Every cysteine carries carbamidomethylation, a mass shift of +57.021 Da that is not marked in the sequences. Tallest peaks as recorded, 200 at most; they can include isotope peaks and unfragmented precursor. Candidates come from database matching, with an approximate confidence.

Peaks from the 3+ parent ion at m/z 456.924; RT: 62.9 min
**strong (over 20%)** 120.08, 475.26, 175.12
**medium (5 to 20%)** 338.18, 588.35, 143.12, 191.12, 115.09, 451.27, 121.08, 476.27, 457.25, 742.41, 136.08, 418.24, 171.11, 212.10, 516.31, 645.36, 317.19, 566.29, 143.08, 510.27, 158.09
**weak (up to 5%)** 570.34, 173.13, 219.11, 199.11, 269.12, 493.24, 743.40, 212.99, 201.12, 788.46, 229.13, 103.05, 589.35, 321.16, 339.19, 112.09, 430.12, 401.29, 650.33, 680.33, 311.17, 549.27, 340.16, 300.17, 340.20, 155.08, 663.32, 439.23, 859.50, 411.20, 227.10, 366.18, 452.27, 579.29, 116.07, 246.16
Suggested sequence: AAGPNVASIIGTAAR
Estimated confidence: 0.99
PTMs: none
Intensity explained: 40%
Bonds covered: 10 of 14
Fragment annotation: y5 475.26, y1 175.12, y6 588.35, a2 115.09, y5 M+1 476.27, y4 418.24, y3 317.19, b2 143.08, b6 510.27, y1-NH3 158.09, y6-H2O 570.34, int GPN 269.12, b6-NH3 493.24, y8 788.46, y2-NH3 229.13, y6 M+1 589.35, imm R-NH3 112.09, b8-H2O 650.33, int PNV 311.17, int AGPN 340.16, y3-NH3 300.17, y9 859.50, b5 411.20, y2 246.16

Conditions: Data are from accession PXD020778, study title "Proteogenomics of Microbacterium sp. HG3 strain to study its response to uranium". The sample is from Microbacterium sp. Recorded for this sample: strain: HG3. Protease for the digest: trypsin. Measured on Q Exactive HF.